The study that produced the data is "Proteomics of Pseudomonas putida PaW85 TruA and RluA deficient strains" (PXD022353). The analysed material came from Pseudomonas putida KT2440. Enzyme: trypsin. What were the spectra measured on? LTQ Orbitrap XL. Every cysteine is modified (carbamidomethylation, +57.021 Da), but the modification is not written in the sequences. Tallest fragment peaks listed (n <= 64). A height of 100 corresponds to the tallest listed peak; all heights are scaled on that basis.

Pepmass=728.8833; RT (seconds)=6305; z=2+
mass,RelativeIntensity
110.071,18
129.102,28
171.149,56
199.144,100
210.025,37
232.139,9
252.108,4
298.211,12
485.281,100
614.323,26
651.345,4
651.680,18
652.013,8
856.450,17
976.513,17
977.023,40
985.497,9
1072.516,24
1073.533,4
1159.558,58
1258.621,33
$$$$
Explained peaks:
171.149: a2
199.144: b2
232.139: y2
298.211: b3
485.281: y5
614.323: y6
856.450: y8
985.497: y9
1072.516: y10
1159.558: y11
1258.621: y12
Call: VVVSSEELEPGVGR (confidence 99%)
Mods: none
Formula: C62H105N17O23
Monoisotopic mass: 1455.7569 Da
Cleavages seen: 8 of 13
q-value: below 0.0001
Protein: Transcription-repair-coupling factor (mfd, Q88KZ1)
Protein positions: 336-349
Stretches of unproven order: E7-L8, P10-V12, G13-R14